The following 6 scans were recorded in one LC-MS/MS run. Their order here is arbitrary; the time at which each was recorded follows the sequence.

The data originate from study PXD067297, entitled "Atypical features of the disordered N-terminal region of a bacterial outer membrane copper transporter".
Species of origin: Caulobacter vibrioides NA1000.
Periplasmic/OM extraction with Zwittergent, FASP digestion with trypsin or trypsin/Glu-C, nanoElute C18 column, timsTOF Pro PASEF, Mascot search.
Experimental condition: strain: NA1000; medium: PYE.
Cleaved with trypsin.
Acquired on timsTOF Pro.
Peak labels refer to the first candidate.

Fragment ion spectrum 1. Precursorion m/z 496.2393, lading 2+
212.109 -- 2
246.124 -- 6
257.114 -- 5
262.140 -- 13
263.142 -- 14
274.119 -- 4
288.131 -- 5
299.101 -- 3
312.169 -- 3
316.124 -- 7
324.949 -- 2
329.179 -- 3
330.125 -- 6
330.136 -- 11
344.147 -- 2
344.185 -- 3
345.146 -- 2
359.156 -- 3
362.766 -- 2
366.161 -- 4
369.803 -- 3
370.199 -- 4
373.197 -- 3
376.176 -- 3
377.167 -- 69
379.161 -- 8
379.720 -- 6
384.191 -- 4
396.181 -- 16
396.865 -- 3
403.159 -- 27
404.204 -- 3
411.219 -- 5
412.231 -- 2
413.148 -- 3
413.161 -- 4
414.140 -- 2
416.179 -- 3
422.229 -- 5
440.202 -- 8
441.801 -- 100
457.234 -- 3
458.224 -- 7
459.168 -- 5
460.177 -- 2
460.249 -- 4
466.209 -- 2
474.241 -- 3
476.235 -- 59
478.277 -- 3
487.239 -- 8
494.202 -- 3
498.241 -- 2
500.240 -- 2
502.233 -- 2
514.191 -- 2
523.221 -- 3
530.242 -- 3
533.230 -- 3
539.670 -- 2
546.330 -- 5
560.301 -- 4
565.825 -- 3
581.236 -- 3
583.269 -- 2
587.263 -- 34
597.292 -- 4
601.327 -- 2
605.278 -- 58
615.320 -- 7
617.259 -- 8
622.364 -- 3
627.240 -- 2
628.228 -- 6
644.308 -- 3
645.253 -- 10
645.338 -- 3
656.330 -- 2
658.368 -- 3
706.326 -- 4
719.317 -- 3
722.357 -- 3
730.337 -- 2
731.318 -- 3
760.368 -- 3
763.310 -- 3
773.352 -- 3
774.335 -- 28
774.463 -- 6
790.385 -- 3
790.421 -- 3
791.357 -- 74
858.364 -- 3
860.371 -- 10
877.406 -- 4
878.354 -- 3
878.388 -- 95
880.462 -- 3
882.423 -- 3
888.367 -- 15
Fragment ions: 262.140 is y2 | 377.167 is y3 | 476.235 is y4 | 605.278 is y5 | 791.357 is y6 | 396.181 is y6²⁺ | 878.388 is y7 | 615.320 is b5 | 730.337 is b6 | 359.156 is y3-H2O | 458.224 is y4-H2O | 587.263 is y5-H2O | 773.352 is y6-H2O | 774.335 is y6-NH3 | 860.371 is y7-H2O | 498.241 is b4-H2O | 487.239 is precursor-H2O²⁺ | 246.124 is int(SW-CO) | 274.119 is int(SW) | 344.147 is int(EVN(+0.98)) | 403.159 is int(SWE) | 502.233 is int(SWEV)
Best match: LSWEVN(+0.98)DK (0.99)
RT: 29.2 min

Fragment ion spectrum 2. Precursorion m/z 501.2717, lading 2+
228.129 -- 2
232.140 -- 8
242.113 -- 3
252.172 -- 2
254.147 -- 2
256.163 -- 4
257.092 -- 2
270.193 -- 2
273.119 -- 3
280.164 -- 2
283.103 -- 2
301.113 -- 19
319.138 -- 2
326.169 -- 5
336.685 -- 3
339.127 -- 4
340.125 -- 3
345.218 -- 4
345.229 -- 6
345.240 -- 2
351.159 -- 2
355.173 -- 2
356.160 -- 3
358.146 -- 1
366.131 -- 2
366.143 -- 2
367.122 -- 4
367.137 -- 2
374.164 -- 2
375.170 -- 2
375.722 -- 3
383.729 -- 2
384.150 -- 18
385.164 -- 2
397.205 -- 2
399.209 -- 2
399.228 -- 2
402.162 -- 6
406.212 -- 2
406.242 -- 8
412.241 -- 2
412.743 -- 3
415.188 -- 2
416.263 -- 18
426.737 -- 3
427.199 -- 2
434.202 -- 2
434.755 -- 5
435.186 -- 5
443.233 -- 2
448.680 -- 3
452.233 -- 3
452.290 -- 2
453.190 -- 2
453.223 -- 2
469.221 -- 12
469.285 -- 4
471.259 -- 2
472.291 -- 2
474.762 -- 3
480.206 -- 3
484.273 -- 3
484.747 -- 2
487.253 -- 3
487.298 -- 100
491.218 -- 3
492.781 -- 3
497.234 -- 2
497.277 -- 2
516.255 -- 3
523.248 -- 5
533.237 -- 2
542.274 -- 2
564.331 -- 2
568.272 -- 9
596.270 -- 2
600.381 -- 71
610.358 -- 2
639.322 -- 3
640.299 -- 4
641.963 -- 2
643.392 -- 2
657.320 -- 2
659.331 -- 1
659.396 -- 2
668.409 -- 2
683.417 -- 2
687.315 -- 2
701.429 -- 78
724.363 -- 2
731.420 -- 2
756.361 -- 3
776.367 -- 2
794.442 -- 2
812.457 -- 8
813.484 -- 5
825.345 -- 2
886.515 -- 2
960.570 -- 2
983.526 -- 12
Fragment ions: 232.140 is y2 | 345.229 is y3 | 416.263 is y4 | 487.298 is y5 | 600.381 is y6 | 701.429 is y7 | 886.515 is y9 | 301.113 is b3 | 402.162 is b4 | 657.320 is b7 | 399.228 is y4-NH3 | 683.417 is y7-H2O | 812.457 is y8-NH3 | 406.242 is y8-H2O²⁺ | 434.755 is y9-H2O²⁺ | 283.103 is b3-H2O | 384.150 is b4-H2O | 497.234 is b5-H2O | 568.272 is b6-H2O | 640.299 is b7-NH3 | 273.119 is a3 | 374.164 is a4 | 256.163 is int(LAA)
Best match: N(+0.98)GQTLAAIGR (0.99)
RT: 26.7 min

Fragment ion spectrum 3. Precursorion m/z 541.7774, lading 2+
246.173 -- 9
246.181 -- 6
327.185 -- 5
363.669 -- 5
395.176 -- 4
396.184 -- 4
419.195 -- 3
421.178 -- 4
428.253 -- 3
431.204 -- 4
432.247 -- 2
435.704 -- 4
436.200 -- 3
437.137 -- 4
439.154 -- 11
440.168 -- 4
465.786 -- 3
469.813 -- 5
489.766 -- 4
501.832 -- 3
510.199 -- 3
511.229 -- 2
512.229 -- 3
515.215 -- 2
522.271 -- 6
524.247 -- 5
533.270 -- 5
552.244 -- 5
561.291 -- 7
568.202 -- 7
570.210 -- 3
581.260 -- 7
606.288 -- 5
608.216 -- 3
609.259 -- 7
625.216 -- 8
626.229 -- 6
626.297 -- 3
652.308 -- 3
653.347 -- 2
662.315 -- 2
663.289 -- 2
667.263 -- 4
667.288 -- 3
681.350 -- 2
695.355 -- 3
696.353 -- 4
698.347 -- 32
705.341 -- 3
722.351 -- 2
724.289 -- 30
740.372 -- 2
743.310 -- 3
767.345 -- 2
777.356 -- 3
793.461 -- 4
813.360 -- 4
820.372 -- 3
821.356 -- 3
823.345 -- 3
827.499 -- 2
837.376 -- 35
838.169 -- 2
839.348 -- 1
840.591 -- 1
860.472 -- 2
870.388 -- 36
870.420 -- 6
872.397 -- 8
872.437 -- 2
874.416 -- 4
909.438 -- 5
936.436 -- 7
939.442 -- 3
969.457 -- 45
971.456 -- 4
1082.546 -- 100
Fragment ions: 246.181 is y2 | 432.247 is y4 | 561.291 is y5 | 698.347 is y6 | 813.360 is y7 | 870.388 is y8 | 435.704 is y8²⁺ | 969.457 is y9 | 522.271 is b5 | 722.351 is b7 | 837.376 is b8 | 419.195 is b8²⁺ | 936.436 is b9 | 533.270 is precursor-NH3²⁺ | 1082.546 is precursor
Best match: IVGDHEADVK (0.99)
RT: 19.8 min

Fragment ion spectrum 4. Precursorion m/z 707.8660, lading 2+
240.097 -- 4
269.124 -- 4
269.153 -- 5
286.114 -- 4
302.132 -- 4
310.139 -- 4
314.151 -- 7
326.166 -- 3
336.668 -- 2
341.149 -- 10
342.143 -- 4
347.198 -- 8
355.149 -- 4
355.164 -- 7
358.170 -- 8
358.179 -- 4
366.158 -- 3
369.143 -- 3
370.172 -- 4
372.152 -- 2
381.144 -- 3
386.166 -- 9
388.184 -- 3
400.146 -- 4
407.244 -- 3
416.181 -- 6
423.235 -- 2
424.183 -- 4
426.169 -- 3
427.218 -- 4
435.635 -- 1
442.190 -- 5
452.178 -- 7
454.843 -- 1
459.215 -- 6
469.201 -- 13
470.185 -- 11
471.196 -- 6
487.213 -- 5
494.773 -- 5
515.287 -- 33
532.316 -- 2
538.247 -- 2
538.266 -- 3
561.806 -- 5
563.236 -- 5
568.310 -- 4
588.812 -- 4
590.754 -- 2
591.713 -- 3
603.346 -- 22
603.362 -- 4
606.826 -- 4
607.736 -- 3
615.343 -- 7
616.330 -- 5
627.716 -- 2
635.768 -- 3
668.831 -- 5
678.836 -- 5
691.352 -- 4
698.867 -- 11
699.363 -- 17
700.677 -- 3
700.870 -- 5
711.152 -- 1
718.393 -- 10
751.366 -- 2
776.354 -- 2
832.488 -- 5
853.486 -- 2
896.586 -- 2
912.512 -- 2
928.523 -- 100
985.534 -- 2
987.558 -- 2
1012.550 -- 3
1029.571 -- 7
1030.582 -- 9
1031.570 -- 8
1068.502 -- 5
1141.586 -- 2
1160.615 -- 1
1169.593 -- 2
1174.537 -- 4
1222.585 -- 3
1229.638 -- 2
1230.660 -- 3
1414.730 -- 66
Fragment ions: 347.198 is y3 | 532.316 is y4 | 603.362 is y5 | 718.393 is y6 | 928.523 is y8 | 1029.571 is y9 | 515.287 is y9²⁺ | 1229.638 is y11 | 386.166 is b4 | 487.213 is b5 | 1169.593 is b11 | 1012.550 is y9-NH3 | 1141.586 is y10-NH3 | 606.826 is y11-NH3²⁺ | 240.097 is b3-NH3 | 369.143 is b4-NH3 | 469.201 is b5-H2O | 470.185 is b5-NH3 | 1222.585 is b12-H2O | 358.170 is a4 | 698.867 is precursor-H2O²⁺ | 699.363 is precursor-NH3²⁺ | 1414.730 is precursor | 302.132 is int(AET) | 427.218 is int(TPLD) | 1030.582 is y9 iso1
Best match: ANAETPLDAK(+57.02)TAR (0.90)
RT: 15.0 min

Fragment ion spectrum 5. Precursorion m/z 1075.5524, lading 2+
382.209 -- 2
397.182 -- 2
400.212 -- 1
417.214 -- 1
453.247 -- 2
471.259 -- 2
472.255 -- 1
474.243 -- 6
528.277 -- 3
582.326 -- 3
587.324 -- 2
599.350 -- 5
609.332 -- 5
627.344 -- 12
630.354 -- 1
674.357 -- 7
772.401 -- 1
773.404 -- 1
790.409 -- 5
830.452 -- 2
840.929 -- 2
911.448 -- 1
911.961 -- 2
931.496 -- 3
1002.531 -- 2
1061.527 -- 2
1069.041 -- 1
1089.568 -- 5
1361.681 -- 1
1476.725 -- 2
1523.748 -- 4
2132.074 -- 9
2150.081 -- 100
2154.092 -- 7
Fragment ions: 417.214 is y5 | 474.243 is y6 | 587.324 is y7 | 674.357 is y8 | 830.452 is y10 | 931.496 is y11 | 1002.531 is y12 | 1089.568 is y13 | 1523.748 is y17 | 911.448 is y21²⁺ | 400.212 is b5 | 471.259 is b6 | 528.277 is b7 | 627.344 is b8 | 790.409 is b9 | 1061.527 is b12 | 1476.725 is b17 | 382.209 is b5-H2O | 453.247 is b6-H2O | 609.332 is b8-H2O | 772.401 is b9-H2O | 599.350 is a8 | 2150.081 is precursor
Best match: GAISAAGVYN(+0.98)GVSATGVSIGAGGGR (0.90)
RT: 36.4 min

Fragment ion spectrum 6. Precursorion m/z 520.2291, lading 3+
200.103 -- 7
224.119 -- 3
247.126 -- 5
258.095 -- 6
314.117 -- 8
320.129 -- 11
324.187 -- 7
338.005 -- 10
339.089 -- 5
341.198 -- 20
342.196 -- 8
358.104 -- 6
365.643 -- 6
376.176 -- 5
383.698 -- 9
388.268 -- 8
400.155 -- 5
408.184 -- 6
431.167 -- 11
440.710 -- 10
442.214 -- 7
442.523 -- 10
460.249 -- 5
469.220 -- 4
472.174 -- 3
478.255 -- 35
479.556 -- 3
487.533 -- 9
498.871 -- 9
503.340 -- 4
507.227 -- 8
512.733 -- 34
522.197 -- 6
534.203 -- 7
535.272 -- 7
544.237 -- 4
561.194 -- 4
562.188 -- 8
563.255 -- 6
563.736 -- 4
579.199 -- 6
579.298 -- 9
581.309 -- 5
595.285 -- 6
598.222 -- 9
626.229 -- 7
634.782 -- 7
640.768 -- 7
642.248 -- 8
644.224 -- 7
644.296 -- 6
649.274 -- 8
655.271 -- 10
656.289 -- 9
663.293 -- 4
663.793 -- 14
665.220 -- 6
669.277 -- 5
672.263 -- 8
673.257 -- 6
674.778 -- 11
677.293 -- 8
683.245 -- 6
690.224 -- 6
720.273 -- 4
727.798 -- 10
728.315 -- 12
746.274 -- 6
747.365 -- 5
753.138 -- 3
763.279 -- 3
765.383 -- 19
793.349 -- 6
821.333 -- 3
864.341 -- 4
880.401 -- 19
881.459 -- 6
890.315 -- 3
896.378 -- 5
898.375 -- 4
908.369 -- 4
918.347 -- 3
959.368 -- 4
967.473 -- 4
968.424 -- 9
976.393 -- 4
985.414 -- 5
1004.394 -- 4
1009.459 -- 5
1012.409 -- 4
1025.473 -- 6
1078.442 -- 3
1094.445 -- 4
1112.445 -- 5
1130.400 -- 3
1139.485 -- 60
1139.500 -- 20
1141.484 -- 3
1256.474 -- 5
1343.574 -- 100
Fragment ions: 341.198 is y3 | 478.255 is y4 | 579.298 is y5 | 765.383 is y6 | 880.401 is y7 | 440.710 is y7²⁺ | 512.733 is y9²⁺ | 1139.485 is y10 | 1343.574 is y12 | 747.365 is y6-H2O | 634.782 is y11-H2O²⁺ | 663.293 is y12-H2O²⁺ | 727.798 is y13-NH3²⁺ | 669.277 is b12-H2O²⁺
Best match: SQGFDGSDWTHHGK (0.99)
RT: 18.5 min